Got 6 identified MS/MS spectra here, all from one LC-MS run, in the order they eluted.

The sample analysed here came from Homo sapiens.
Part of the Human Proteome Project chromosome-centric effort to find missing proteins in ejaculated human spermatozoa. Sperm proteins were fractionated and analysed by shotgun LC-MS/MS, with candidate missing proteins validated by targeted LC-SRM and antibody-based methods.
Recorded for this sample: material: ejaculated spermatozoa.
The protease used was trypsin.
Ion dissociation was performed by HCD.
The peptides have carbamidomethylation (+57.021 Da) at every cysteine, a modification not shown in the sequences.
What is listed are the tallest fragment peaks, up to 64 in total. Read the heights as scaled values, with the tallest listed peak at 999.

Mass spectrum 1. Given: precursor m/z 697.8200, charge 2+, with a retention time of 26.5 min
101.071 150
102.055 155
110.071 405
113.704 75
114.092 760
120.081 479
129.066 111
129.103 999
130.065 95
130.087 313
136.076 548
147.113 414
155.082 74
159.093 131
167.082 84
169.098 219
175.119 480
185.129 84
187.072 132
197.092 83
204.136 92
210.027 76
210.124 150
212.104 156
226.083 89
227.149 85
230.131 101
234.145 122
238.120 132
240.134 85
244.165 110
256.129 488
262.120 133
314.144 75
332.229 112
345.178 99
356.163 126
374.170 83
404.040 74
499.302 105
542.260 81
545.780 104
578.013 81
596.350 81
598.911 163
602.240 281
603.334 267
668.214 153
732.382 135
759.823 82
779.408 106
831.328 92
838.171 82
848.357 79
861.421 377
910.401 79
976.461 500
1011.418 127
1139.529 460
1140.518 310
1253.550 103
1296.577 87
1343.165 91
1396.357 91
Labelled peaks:
- y1, 147.113
- y4, 603.334
- y5, 732.382
- y6, 861.421
- y7, 976.461
- y8, 1139.529
- y9, 1253.550
- b2, 256.129
- y1-H2O, 129.103
- y1-NH3, 130.087
- b2-H2O, 238.120
- a1, 114.092
- Imm-E, 102.055
- Imm-Y, 136.076
- Imm-W, 159.093
Candidate: [+42.0106]-VNYDEENWRK
ID confidence: 0.99
Other contenders: none
Molecular formula: C61H87N17O21 | Calculated monoisotopic mass: 1393.6262 Da

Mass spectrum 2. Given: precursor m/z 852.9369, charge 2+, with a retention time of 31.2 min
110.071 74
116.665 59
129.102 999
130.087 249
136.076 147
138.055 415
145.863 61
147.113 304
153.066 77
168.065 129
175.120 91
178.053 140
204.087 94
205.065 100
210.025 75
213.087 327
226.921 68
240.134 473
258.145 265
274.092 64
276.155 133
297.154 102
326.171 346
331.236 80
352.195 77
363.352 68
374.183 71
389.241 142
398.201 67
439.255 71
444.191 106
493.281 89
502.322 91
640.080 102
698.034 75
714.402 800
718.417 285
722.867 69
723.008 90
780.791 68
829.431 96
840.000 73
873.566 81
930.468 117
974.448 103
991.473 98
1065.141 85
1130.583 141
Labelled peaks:
- y1, 147.113
- y2, 276.155
- y3, 389.241
- y4, 502.322
- y6, 714.402
- y7, 829.431
- y8, 930.468
- y10, 1130.583
- b2, 258.145
- b9, 991.473
- y1-H2O, 129.102
- y1-NH3, 130.087
- b2-H2O, 240.134
- b3-H2O, 297.154
- b4-CH4SO, 398.201
- b4-H2O, 444.191
- b9-NH3, 974.448
- internal-GM[+15.9949], 205.065
- internal-DP, 213.087
- internal-PDL, 326.171
- internal-PDLI, 439.255
Candidate: EKGM[+15.9949]ITVTDPDLIEK
ID confidence: 0.99
Other contenders: none
Molecular formula: C73H125N17O27S | Calculated monoisotopic mass: 1703.8652 Da

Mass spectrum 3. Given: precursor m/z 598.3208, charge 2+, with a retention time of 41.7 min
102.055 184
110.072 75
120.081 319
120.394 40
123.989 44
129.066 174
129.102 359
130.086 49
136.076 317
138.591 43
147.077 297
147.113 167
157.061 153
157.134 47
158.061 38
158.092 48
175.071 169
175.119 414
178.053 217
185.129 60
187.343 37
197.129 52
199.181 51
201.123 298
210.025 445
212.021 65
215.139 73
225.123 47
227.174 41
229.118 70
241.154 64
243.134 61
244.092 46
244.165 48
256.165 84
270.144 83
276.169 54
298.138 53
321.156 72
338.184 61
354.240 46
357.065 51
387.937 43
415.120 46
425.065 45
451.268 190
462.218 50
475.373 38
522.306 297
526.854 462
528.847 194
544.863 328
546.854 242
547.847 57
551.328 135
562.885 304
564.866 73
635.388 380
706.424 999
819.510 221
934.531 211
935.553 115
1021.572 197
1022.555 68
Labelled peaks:
- y1, 175.119
- y2, 338.184
- y3, 451.268
- y4, 522.306
- y5, 635.388
- y6, 706.424
- y7, 819.510
- y8, 934.531
- y9, 1021.572
- b2, 175.071
- y1-NH3, 158.092
- y2-NH3, 321.156
- b2-H2O, 157.061
- b3-H2O, 244.092
- a2, 147.077
- internal-LA-CO, 157.134
- internal-LA, 185.129
- internal-N[+0.9840]L-CO, 201.123
- internal-N[+0.9840]L, 229.118
- internal-ALA, 256.165
- Imm-Y, 136.076
Candidate: SSSN[+0.9840]LALALYR
ID confidence: 0.99
Other contenders: none
Molecular formula: C52H86N14O18 | Calculated monoisotopic mass: 1194.6245 Da

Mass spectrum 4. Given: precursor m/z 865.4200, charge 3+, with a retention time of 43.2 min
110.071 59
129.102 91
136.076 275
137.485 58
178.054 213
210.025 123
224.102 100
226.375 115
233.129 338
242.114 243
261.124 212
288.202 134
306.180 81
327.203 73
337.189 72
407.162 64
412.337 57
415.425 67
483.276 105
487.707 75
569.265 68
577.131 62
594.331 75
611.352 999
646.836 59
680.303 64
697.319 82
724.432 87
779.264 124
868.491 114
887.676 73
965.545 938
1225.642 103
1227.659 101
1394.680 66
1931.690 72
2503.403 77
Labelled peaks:
- y2, 288.202
- y5, 611.352
- y5++, 306.180
- y6, 724.432
- y8, 868.491
- y9, 965.545
- y9++, 483.276
- y5-NH3, 594.331
- b6-NH3, 697.319
- internal-PGS-H2O, 224.102
- internal-PY-CO, 233.129
- internal-PGS, 242.114
- internal-PY, 261.124
- Imm-Y, 136.076
Candidate: QTLQNEYSSTDTPYPGSLPPELR via the M+1 peak
ID confidence: 0.90
Other contenders: none
Molecular formula: C113H173N29O41 | Calculated monoisotopic mass: 2592.2344 Da

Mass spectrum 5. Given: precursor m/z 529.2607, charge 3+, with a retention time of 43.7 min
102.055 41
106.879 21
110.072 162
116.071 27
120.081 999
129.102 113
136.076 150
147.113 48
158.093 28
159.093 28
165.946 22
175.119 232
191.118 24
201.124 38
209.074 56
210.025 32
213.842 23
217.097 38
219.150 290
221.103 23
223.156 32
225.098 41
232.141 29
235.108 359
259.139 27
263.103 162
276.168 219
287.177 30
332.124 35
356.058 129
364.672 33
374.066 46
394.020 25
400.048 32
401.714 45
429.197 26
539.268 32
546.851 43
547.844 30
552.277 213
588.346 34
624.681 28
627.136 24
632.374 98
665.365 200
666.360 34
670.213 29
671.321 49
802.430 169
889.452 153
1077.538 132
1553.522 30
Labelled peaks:
- y1, 175.119
- y2, 276.168
- y4, 552.277
- y5, 665.365
- y6, 802.430
- y6++, 401.714
- y7, 889.452
- y9, 1077.538
- y9++, 539.268
- y1-NH3, 158.093
- y2-NH3, 259.139
- a2, 219.150
- internal-FS-H2O, 217.097
- internal-SH, 225.098
- internal-FS, 235.108
- internal-FN[+0.9840], 263.103
- Imm-E, 102.055
- Imm-H, 110.072
- Imm-F, 120.081
Candidate: VFN[+0.9840]FSTSHIFETR
ID confidence: 0.98
Other contenders: none
Molecular formula: C73H104N18O22 | Calculated monoisotopic mass: 1584.7573 Da

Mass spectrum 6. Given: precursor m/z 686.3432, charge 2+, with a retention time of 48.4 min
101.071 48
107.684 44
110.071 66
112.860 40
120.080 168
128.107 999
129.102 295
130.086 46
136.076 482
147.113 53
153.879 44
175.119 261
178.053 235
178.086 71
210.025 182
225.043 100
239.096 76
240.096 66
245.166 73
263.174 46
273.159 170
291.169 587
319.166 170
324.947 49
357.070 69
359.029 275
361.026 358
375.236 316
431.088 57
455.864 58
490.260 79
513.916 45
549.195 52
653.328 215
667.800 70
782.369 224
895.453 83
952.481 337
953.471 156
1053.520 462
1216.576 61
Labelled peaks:
- y1, 175.119
- y3, 375.236
- y4, 490.260
- y5, 653.328
- y6, 782.369
- y7, 895.453
- y8, 952.481
- y9, 1053.520
- y10, 1216.576
- b2, 319.166
- a1, 128.107
- a2, 291.169
- Imm-Y, 136.076
Candidate: [+42.0106]-LYTGLEYDLSR
ID confidence: 0.99
Other contenders: none
Molecular formula: C62H94N14O21 | Calculated monoisotopic mass: 1370.6718 Da